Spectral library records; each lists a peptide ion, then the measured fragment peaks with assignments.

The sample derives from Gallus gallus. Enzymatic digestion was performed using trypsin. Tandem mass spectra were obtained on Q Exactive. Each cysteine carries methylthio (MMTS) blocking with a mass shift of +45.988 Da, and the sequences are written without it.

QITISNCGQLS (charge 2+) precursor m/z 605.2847
101.072 81% [a1+]
102.053 12%
106.050 29% [y1+]
110.072 19%
120.081 73%
122.010 95%
129.077 56%
136.076 34%
141.087 17%
159.083 15%
169.108 23%
173.126 33%
175.118 12%
186.091 59%
187.142 31%
197.130 70%
199.172 17%
201.121 46% [y2-H2O+]
202.083 24%
207.033 19%
214.155 83% [a2+]
215.136 19%
219.133 100% [y2+]
224.100 42%
225.126 20% [b2-NH3+]
229.139 15%
242.150 47% [b2+]
254.149 22%
263.135 44%
264.109 36%
308.160 14%
320.176 12%
325.183 63% [b3-H2O+]
335.085 39% [internal CGQ]
343.193 43% [b3+]
351.081 12% [internal SNC]
354.686 26%
363.691 44%
383.196 18%
392.212 24%
393.262 14%
408.103 12%
411.259 17%
421.244 19%
425.129 14%
431.692 18%
438.269 45% [b4-H2O+]
456.280 25% [b4+]
502.196 13%
507.279 15%
525.302 29% [b5-H2O+]
536.160 17%
543.317 14% [b5+]
565.214 13%
621.311 27%
639.340 53% [b6-H2O+]
650.320 28%
657.355 44% [b6+]
765.357 18%
789.332 30% [b7-NH3+]
845.363 30% [b8-H2O+]
862.396 40%
880.409 17%
973.420 37% [b9-H2O+]
ID confidence: confident

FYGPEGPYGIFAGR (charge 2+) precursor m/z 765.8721
101.083 5%
102.055 5% [immonium E]
110.075 10%
120.081 64% [immonium F]
127.087 25% [internal GP-CO]
129.102 26%
136.076 47% [immonium Y]
143.110 4%
147.113 7%
155.082 36% [internal GP]
159.090 6%
173.100 5%
175.119 28% [y1+]
183.139 5%
185.140 13%
187.088 14%
199.123 18%
213.148 8%
215.124 4%
227.119 23%
232.139 9% [y2+]
240.135 7%
244.126 5%
256.153 13%
261.139 4%
266.115 6%
283.142 48% [a2+]
284.119 17%
286.141 6%
303.177 10% [y3+]
311.139 9% [b2+]
318.156 6%
327.203 9%
341.146 8% [internal GPEG]
357.202 4%
368.162 6% [b3+]
440.266 8%
450.243 29% [y4+]
486.198 4%
563.331 8% [y5+]
573.292 7% [y11-H2O++]
582.297 32% [y11++]
594.776 4%
601.269 4%
610.806 17% [y12++]
620.352 32% [y6+]
640.384 6%
705.341 4%
756.318 9%
783.414 11% [y7+]
833.416 6%
880.468 69% [y8+]
937.489 100% [y9+]
962.451 5%
980.557 9%
1021.528 5%
1048.520 7% [y10-H2O+]
1066.532 29% [y10+]
1093.643 8%
1163.583 23% [y11+]
1188.542 25%
1220.607 60% [y12+]
1354.546 8%
1445.663 4%
ID confidence: confident